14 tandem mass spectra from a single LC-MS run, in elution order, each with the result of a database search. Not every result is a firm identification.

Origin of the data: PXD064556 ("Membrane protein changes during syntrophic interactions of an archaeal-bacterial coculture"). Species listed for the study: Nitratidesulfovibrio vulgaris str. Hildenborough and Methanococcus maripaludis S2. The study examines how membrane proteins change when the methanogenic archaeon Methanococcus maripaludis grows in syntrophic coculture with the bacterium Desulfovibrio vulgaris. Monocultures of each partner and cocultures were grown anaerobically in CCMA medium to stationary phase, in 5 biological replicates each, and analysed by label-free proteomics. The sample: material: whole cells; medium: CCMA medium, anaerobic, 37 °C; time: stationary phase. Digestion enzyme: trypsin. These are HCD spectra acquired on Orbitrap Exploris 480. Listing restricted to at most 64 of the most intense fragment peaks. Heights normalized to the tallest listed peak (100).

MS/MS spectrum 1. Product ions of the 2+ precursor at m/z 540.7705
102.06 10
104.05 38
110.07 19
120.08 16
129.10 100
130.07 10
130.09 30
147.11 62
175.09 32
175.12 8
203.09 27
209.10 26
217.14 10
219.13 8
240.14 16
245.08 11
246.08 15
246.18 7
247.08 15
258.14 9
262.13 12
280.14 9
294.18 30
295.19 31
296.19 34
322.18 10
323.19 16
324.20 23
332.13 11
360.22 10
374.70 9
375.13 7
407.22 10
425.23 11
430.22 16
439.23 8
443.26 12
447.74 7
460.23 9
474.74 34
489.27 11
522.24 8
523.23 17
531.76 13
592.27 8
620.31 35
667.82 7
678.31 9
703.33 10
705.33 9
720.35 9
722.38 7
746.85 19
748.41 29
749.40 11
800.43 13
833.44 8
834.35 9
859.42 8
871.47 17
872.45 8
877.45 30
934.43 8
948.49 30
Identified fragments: y1-H2O = 129.10, y1 = 147.11, M immonium = 104.05, y5 = 620.31, y8 2+ = 474.74, a2 = 175.09, y7 = 877.45, y8 = 948.49, y1-NH3 = 130.09, y6 = 748.41, b2 = 203.09, y7-H2O 2+ = 430.22, internal-EK-H2O = 240.14, b3 = 332.13, y4 = 489.27, E immonium = 102.06, y3 = 360.22, b7 = 834.35, internal-EK = 258.14, y6 2+ = 374.70, b4 = 460.23, y7-H2O = 859.42, y7 2+ = 439.23, y2 = 246.18, internal-MEN = 375.13
Possible sequences:
  MAEKMENVK via the M+1 peak - confident, 99%
Chemical formula: C44H78N12O15S2
Protein: Diaminopimelate decarboxylase (lysA, Q6LXZ3)
Position in protein: 197-205

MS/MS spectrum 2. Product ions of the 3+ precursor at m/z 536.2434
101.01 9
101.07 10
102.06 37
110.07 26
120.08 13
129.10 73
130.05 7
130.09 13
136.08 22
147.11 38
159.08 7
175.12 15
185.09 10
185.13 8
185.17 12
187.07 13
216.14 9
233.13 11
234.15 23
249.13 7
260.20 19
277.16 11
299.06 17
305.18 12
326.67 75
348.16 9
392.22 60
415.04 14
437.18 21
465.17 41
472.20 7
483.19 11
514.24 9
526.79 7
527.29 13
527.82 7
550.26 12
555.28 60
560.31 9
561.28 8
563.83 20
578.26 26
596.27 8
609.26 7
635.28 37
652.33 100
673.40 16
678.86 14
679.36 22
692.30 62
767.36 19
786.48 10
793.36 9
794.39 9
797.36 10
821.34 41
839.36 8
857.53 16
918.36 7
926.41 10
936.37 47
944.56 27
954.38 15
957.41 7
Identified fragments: y6 = 652.33, y6 2+ = 326.67, y1-H2O = 129.10, b7-H2O = 692.30, y4 = 392.22, y5 = 555.28, b9-H2O = 936.37, b4-H2O = 465.17, b8-H2O = 821.34, y1 = 147.11, a1 = 102.06, b6-H2O = 635.28, H immonium = 110.07, b5-H2O = 578.26, y2 = 234.15, Y immonium = 136.08, y7 = 767.36, b9 = 954.38, y1-NH3 = 130.09, internal-GE = 187.07, y3 = 305.18, b4 = 483.19, y2-H2O = 216.14, internal-PYS = 348.16, b8 = 839.36, b5 = 596.27, internal-SA = 159.08
Possible sequences:
  ETDHLGGEDPYSASK via the M+1 peak - confident, 99%
Chemical formula: C67H100N18O28
Protein: CDP-glucose-4,6-dehydratase, putative (DVU_0073, Q72FZ0)
Position in protein: 146-160

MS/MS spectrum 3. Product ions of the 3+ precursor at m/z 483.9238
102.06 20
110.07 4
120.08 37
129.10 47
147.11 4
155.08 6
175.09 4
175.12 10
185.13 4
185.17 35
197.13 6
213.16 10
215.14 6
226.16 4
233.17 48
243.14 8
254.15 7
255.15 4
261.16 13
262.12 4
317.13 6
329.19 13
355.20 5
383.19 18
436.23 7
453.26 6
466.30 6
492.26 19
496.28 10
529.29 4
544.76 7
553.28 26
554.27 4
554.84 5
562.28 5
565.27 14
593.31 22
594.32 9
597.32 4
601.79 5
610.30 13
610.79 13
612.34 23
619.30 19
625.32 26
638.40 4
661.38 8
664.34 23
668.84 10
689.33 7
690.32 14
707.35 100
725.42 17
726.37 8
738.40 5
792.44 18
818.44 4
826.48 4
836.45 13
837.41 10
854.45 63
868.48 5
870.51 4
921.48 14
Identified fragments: F immonium = 120.08, a2 = 185.17, y8-H2O 2+ = 553.28, y5 = 664.34, E immonium = 102.06, y9 2+ = 619.30, y6 = 792.44, y7 = 921.48, y4 = 565.27, y9-NH3 2+ = 610.79, y9-H2O 2+ = 610.30, y10 2+ = 668.84, b2 = 213.16, y1 = 175.12, y3 = 436.23, y8 2+ = 562.28
Possible sequences:
  LVNW[+15.9949]EKVENFR - leaning, 75%

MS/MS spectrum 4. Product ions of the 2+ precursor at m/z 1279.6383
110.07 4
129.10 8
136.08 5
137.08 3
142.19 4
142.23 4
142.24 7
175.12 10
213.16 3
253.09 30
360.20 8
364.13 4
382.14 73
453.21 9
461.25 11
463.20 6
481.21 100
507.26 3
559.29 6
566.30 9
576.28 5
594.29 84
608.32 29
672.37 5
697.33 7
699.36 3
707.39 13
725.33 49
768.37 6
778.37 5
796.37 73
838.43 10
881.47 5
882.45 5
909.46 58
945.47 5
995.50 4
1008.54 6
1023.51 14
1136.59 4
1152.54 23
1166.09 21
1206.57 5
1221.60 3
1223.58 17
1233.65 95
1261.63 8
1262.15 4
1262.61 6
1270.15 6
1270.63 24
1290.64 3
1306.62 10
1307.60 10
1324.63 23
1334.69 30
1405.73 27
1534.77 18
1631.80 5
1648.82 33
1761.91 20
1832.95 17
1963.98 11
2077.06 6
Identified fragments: b4 = 481.21, y11 = 1233.65, b5 = 594.29, b3 = 382.14, b7 = 796.37, b8 = 909.46, b6 = 725.33, b15 = 1648.82, y12 = 1334.69, b2 = 253.09, y5 = 608.32, y13 = 1405.73, precursor-NH3 2+ = 1270.63, b12 = 1324.63, b10 = 1152.54, y16 = 1761.91, y14 = 1534.77, y17 = 1832.95, b11 = 1223.58, b9 = 1023.51, y6 = 707.39, y18 = 1963.98, y4 = 461.25, y7 = 838.43, y1 = 175.12, b12-H2O = 1306.62, b12-NH3 = 1307.60, a5 = 566.30, y3 = 360.20, y9 = 1008.54, y19 = 2077.06, b4-H2O = 463.20, a7 = 768.37, b5-H2O = 576.28, y16 2+ = 881.47, b3-H2O = 364.13, H immonium = 110.07, y10 = 1136.59, a9 = 995.50, internal-VI = 213.16
Possible sequences:
  DHEVIMALNEATPQVAMVFTGQR via the M+1 peak - confident, 99%
Chemical formula: C110H177N31O35S2
Protein: Phosphoribosylaminoimidazolecarboxamide formyltransferase, putative (DVU_3206, Q726E7)
Position in protein: 484-506

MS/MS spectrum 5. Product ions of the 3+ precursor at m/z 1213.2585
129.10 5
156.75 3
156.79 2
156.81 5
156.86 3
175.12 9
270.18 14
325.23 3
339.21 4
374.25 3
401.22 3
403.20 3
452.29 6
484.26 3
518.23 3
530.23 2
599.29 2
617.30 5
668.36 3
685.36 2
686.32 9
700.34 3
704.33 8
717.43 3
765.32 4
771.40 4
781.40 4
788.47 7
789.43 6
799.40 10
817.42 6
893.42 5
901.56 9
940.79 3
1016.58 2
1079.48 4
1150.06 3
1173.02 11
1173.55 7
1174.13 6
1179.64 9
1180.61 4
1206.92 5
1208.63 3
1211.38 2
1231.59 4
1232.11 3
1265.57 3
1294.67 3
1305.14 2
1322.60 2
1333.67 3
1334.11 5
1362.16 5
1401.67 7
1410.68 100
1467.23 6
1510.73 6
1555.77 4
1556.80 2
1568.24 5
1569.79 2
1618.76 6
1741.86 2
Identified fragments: y25 2+ = 1410.68, b3 = 270.18, b8-H2O = 799.40, y10 = 1179.64, y1 = 175.12, y8 = 901.56, b7-H2O = 686.32, b7 = 704.33, y25-H2O 2+ = 1401.67, y7 = 788.47, y27 2+ = 1510.73, b8 = 817.42, y26 2+ = 1467.23, y29 2+ = 1618.76, b6 = 617.30, y28 2+ = 1568.24, precursor-H2O 3+ = 1206.92, a2 = 129.10, y24 2+ = 1362.16, y14 = 1555.77, y21 2+ = 1231.59, y3 = 374.25, y6 = 717.43, b4 = 401.22, y11 = 1294.67, internal-GLMT = 403.20, b5-H2O = 484.26, y20 2+ = 1150.06, y15 = 1741.86, b6-H2O = 599.29, y9 = 1016.58
Possible sequences:
  VGLMTDSIPGGFYNEKGEWGGFDYDIATEIAKR via the M+1 peak - confident, 99%
Chemical formula: C164H242N40O52S
Protein: Amino acid ABC transporter, amino acid-binding protein (DVU_0752, Q72E27)
Position in protein: 38-70

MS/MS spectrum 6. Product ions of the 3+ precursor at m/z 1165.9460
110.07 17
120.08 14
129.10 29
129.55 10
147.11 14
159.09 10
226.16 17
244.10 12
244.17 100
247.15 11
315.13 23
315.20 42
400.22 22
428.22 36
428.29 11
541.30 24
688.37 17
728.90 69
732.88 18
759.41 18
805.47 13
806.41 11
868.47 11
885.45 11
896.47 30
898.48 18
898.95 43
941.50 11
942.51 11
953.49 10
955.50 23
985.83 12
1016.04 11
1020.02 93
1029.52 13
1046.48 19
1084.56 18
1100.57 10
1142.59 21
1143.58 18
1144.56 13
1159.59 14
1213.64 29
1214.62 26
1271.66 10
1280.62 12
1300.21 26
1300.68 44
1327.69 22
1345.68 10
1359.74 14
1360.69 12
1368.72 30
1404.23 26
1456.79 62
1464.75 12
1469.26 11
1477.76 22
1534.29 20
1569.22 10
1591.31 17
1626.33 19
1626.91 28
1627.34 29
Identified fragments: y2 = 244.17, b19 2+ = 1020.02, y13 2+ = 728.90, y13 = 1456.79, b17 2+ = 898.95, y3 = 315.20, b5 = 428.22, y24 2+ = 1368.72, b9 = 896.47, y1-H2O = 129.10, y25 2+ = 1404.23, b6 = 541.30, b4 = 315.13, b18 2+ = 955.50, a5 = 400.22, y26 2+ = 1477.76, b13 = 1327.69, b28 2+ = 1534.29, b30 2+ = 1626.33, b14 2+ = 732.88, b8 = 759.41, y19 2+ = 1084.56, y2-H2O = 226.16, b7 = 688.37, H immonium = 110.07, y1 = 147.11, y12 = 1359.74, F immonium = 120.08, y7 = 805.47, b14 = 1464.75, b3 = 244.10, b15 2+ = 806.41, y17 2+ = 942.51, y4 = 428.29, y18 2+ = 1016.04, a9 = 868.47, y26-NH3 2+ = 1469.26, internal-VF = 247.15, b10 = 953.49, b25 2+ = 1345.68, y22 2+ = 1271.66, b11 = 1100.57
Possible sequences:
  AGDALLFAHGFNIHFGQIEPPKDVDVFMIAPK via the M+1 peak - confident, 99%
Chemical formula: C164H244N40O43S
Protein: Ketol-acid reductoisomerase (NADP(+)) (ilvC, Q72CA6)
Position in protein: 99-130

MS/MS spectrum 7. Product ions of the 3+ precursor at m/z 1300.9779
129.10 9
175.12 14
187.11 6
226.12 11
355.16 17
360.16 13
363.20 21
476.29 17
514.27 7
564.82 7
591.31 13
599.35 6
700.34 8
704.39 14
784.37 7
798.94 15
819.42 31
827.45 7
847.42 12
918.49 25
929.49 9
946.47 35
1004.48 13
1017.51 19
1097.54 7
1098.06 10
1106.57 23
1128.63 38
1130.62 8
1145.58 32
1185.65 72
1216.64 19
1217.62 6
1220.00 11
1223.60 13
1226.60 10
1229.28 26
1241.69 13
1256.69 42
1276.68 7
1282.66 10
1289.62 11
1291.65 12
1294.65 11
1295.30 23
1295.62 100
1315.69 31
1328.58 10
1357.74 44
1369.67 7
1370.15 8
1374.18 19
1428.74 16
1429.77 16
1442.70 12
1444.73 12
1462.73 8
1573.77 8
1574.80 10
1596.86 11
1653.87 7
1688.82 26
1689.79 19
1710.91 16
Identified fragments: y11 = 1185.65, y13 = 1357.74, y12 = 1256.69, y10 = 1128.63, b7 = 946.47, b9 = 1145.58, b11 = 1315.69, y7 = 819.42, b14 = 1688.82, y8 = 918.49, y22 2+ = 1106.57, y3 = 363.20, b8 = 1017.51, y4 = 476.29, internal-PQE = 355.16, y18 = 1710.91, y16 2+ = 798.94, y6 = 704.39, y1 = 175.12, y5 = 591.31, b12 = 1444.73, b6 = 847.42, y16 = 1596.86, precursor-H2O 3+ = 1294.65, internal-PQ = 226.12, y22-NH3 2+ = 1098.06, y19 2+ = 929.49, b5 = 700.34, b13 = 1573.77, y27-NH3 2+ = 1369.67, y10 2+ = 564.82, b4 = 514.27, y17 = 1653.87, y17 2+ = 827.45
Possible sequences:
  IREDWFVAQAVEEDPQEFGGPAATAGPIVDLDISTR via the M+1 peak - fairly confident, 90%
  IREDWFVAQAVEEDPQ[+0.9840]EFGGPAATAGPIVDLDISTR - doubtful, 10%
Deamidation and a 13C precursor both add about 1 Da.
Chemical formula: C173H263N45O58
Protein: Conserved domain protein (DVU_1985, Q72AK7)
Position in protein: 168-203

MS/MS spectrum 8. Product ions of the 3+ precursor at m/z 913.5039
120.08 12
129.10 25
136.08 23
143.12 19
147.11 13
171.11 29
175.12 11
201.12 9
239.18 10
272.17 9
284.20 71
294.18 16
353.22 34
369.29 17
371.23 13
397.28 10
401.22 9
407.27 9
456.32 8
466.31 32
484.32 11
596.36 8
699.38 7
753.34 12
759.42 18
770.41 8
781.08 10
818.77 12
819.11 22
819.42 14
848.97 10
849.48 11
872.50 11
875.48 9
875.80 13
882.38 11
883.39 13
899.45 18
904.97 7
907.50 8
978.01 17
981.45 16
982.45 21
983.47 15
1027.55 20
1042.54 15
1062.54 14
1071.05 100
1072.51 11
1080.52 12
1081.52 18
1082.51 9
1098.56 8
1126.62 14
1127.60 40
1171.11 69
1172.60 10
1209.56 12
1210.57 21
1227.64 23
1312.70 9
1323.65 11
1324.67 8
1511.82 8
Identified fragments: y19 2+ = 1071.05, b3 = 284.20, y21 2+ = 1171.11, y20 2+ = 1127.60, b5-H2O = 466.31, b2 = 171.11, y1-H2O = 129.10, y22 2+ = 1227.64, Y immonium = 136.08, y22 3+ M+1 = 819.11, y8 = 1027.55, a2 = 143.12, y7 = 899.45, y17 2+ = 978.01, a4 = 369.29, y2 = 294.18, y18 2+ = 1042.54, y19-NH3 2+ = 1062.54, y9 = 1126.62, internal-GLLS = 371.23, y1 = 147.11, y22 3+ = 818.77, F immonium = 120.08, b5 = 484.32, y15 2+ = 848.97, b4 = 397.28, y24 2+ = 1312.70, internal-KGNT = 401.22, y3 = 407.27, internal-LS = 201.12, b11 = 1098.56, precursor-NH3 3+ = 907.50, y6 = 770.41, a5 = 456.32, y13 = 1511.82, y5 = 699.38, y16-NH3 2+ = 904.97
Possible sequences:
  IGLLSIGEEEGKGNTLVKEAYELFK via the M+1 peak - confident, 99%
Chemical formula: C124H201N29O40
Protein: Phosphate acyltransferase (plsX, Q72CS5)
Position in protein: 177-201

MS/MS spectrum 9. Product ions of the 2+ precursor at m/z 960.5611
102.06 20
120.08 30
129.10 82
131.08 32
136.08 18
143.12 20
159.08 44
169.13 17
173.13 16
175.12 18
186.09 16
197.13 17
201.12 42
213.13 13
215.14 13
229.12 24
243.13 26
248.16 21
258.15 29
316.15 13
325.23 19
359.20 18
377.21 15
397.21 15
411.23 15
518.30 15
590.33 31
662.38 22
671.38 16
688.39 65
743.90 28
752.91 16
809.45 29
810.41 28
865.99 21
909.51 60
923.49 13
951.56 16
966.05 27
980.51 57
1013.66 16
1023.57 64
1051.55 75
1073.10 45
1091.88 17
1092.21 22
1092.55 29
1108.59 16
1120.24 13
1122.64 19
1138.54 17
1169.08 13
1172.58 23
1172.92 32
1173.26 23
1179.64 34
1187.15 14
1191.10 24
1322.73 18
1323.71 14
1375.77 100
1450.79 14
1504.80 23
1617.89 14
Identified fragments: y1-H2O = 129.10, b8-NH3 = 909.51, F immonium = 120.08, y6 = 662.38, y2 = 248.16, E immonium = 102.06, y3-H2O = 359.20, y12 = 1322.73, y10 = 1108.59, b12-NH3 2+ = 671.38, y3 = 377.21, y13 = 1450.79
Possible sequences:
  KLVQQTIDAFITAIETK via the M+1 peak - leaning, 75%

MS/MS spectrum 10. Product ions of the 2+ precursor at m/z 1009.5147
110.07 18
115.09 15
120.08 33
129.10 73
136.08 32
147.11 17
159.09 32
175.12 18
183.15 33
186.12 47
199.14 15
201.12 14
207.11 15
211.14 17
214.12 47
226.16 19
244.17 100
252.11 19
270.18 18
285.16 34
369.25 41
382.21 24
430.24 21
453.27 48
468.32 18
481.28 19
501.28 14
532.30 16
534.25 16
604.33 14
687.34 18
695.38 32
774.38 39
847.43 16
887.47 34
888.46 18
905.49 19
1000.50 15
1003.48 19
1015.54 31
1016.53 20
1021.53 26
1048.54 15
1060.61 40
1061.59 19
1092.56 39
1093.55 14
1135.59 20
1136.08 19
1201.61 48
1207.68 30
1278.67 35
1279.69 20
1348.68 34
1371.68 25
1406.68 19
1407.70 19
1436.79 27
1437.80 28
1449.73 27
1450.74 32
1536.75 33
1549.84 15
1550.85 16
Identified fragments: y2 = 244.17, a2 = 129.10, y10 = 1201.61, a3 = 186.12, b3 = 214.12, y7 = 774.38, y8 = 887.47, y11 = 1348.68, y13 = 1536.75, F immonium = 120.08, y12 M+1 = 1450.74, W immonium = 159.09, y9 = 1015.54, y12 = 1449.73, y3 = 430.24, y2-H2O = 226.16, b6 = 481.28, y1 = 147.11, precursor-NH3 2+ = 1000.50, y4 = 501.28
Possible sequences:
  VGGGPLSTFWQLSGEAWPK via the M+1 peak - confident, 99%
Chemical formula: C95H137N23O26
Protein: Glycosyl transferase, group 1 family protein (DVU_2635, Q728G8)
Position in protein: 101-119

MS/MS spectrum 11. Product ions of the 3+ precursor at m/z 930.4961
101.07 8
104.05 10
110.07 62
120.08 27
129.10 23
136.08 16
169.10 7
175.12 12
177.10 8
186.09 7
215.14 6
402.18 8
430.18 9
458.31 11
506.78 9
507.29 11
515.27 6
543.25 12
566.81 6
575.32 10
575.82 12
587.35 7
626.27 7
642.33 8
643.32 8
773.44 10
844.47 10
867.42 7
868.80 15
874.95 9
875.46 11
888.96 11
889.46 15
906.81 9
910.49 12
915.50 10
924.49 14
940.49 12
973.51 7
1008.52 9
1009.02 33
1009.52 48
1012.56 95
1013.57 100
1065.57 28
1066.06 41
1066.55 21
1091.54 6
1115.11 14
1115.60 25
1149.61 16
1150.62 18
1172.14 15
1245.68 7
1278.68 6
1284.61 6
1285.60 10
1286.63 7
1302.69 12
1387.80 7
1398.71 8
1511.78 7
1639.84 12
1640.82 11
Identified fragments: y9 M+1 = 1013.57, y9 = 1012.56, H immonium = 110.07, y17 2+ M+1 = 1009.52, y17 2+ = 1009.02, y18 2+ = 1065.57, F immonium = 120.08, y10 = 1149.61, b16 2+ M+1 = 889.46, precursor-NH3 3+ = 924.49, y10 2+ M+1 = 575.82, y16 2+ = 940.49, y1 = 175.12, b6-NH3 = 543.25, b15 = 1639.84, y15 2+ M+1 = 875.46, b16 2+ = 888.96, y4 = 458.31, y7 = 844.47, y10 2+ = 575.32, y8 = 915.50, M immonium = 104.05, y6 = 773.44, y9 2+ = 506.78, y15 2+ = 874.95, b19 2+ = 1008.52, b5-NH3 = 430.18, b7-NH3 = 642.33, internal-PA = 169.10, b2 = 186.09, y5 = 587.35, y10-NH3 2+ = 566.81, b12 = 1284.61, y11 = 1278.68
Possible sequences:
  ANGGFLVLHMEDILQ[+0.9840]HPAAWEGLLR via the M+1 peak - leaning, 65%
  AN[+0.9840]GGFLVLHMEDILQHPAAWEGLLR via the M+1 peak - doubtful, 25%
Protein: endopeptidase La (DVU_1893, Q72AU7)
Position in protein: 368-392

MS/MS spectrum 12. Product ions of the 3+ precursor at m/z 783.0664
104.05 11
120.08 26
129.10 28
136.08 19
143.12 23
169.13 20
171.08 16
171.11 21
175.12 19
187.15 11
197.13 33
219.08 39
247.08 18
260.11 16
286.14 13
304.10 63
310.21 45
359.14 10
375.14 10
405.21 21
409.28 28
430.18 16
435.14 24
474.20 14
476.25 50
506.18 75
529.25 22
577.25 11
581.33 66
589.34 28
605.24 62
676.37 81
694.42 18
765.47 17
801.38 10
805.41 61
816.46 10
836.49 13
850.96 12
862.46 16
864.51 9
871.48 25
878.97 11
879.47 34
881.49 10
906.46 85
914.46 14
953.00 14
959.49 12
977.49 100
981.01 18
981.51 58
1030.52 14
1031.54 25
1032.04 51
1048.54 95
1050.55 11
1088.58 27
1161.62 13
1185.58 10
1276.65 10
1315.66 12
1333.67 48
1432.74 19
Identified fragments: y9 = 977.49, y10 = 1048.54, y8 = 906.46, y6 = 676.37, b5 = 506.18, internal-PVLVGD = 581.33, b3 = 304.10, b6 = 605.24, y7 = 805.41, y4 = 476.25, y13 = 1333.67, internal-PVL = 310.21, a2 = 219.08, internal-VP = 197.13, y5 = 589.34, internal-VPVL = 409.28, y17 2+ = 871.48, b4 = 435.14, internal-AV-CO = 143.12, internal-AV = 171.11, y3 = 405.21, internal-VP-CO = 169.13, y1 = 175.12, y14 = 1432.74, b2 = 247.08, y17-H2O 2+ = 862.46, internal-GMA = 260.11, y10-H2O = 1030.52, b9 = 914.46, internal-GDI = 286.14, y11 = 1161.62, y13-H2O = 1315.66, y9-H2O = 959.49, M immonium = 104.05, y21 2+ = 1050.55, a6 = 577.25, b12 = 1185.58, b8 = 801.38, y12 = 1276.65
Possible sequences:
  DMGMAVPVLVGDIAATESIATER via the M+1 peak - confident, 99%
Chemical formula: C99H168N26O35S2
Protein: Phosphotransbutyrylase (ptB, Q72EF1)
Position in protein: 70-92

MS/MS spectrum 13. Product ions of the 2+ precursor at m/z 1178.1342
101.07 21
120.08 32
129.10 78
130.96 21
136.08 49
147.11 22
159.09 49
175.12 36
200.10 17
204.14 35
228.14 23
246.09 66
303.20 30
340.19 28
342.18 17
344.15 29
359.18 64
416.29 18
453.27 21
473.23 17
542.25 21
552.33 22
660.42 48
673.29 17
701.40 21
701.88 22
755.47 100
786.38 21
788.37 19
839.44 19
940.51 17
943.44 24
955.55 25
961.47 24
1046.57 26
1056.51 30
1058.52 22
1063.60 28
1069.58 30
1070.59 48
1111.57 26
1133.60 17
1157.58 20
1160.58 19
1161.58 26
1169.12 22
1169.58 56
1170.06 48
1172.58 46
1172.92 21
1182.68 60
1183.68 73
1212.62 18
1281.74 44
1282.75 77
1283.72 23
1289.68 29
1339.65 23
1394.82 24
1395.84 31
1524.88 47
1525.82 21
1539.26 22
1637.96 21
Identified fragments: y7 = 755.47, y1-H2O = 129.10, y12 M+1 = 1282.75, y11 M+1 = 1183.68, b2 = 246.09, b3 = 359.18, y11 = 1182.68, b10 = 1172.58, y12 = 1281.74, y2 = 204.14, y13 M+1 = 1395.84, y3 = 303.20, y19-NH3 2+ = 1046.57, y9 = 955.55, y13 = 1394.82, precursor-NH3 2+ = 1169.12, y1 = 147.11, y4 = 416.29
Possible sequences:
  MNLMNNLEIVLNAEPIEIVGK via the M+1 peak - leaning, 65%
  MNLMNNLEIVLN[+0.9840]AEPIEIVGK - doubtful, 35%
Deamidation and a 13C precursor both add about 1 Da.
Protein: Thioredoxin reductase (trxB, Q6LYN1)
Position in protein: 186-206

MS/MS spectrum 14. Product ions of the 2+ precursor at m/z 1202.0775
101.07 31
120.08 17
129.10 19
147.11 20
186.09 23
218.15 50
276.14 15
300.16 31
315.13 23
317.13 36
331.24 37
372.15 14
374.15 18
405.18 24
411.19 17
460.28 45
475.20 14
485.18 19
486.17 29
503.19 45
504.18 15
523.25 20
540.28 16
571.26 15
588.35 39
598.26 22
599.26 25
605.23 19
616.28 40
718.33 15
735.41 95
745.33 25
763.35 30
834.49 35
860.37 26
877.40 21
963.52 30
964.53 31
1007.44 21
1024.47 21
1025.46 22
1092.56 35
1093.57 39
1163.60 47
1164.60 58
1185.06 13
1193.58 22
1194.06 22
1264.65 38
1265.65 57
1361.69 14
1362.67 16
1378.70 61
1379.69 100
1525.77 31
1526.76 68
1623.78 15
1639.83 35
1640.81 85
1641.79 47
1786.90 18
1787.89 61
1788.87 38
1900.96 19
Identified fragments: y12 M+1 = 1379.69, y6 = 735.41, y13 M+1 = 1526.76, y12 = 1378.70, y10 M+1 = 1164.60, y11 M+1 = 1265.65, y2 = 218.15, y10 = 1163.60, y4 = 460.28, b5 = 503.19, b6 = 616.28, y9 M+1 = 1093.57, y11 = 1264.65, y3 = 331.24, b3 = 317.13, y9 = 1092.56, y13 = 1525.77, internal-GEL = 300.16, y8 M+1 = 964.53, Q immonium = 101.07, y8 = 963.52, b7 = 763.35, b5-NH3 = 486.17, b8-NH3 = 860.37, b7-H2O = 745.33, b6-NH3 = 599.26, internal-FQE = 405.18, internal-QGE = 315.13, internal-GQ = 186.09, b6-H2O = 598.26, b9 M+1 = 1025.46, b8 = 877.40, b9 = 1024.47, b9-NH3 = 1007.44, y1 = 147.11, y1-H2O = 129.10, b5-H2O = 485.18, b4 = 374.15, F immonium = 120.08, internal-FQ = 276.14, internal-GQGE = 372.15, a5 = 475.20
Possible sequences:
  MGQGELFNFNTAEEVFQEIAK via the M+1 peak - fairly confident, 95%
  MGQGELFNFN[+0.9840]TAEEVFQEIAK - doubtful, 5%
Deamidation and a 13C precursor both add about 1 Da.
Chemical formula: C107H160N26O35S
Protein: F420-dependent formate dehydrogenase 1 subunit alpha (fdhA1, Q6LXQ1)
Position in protein: 477-497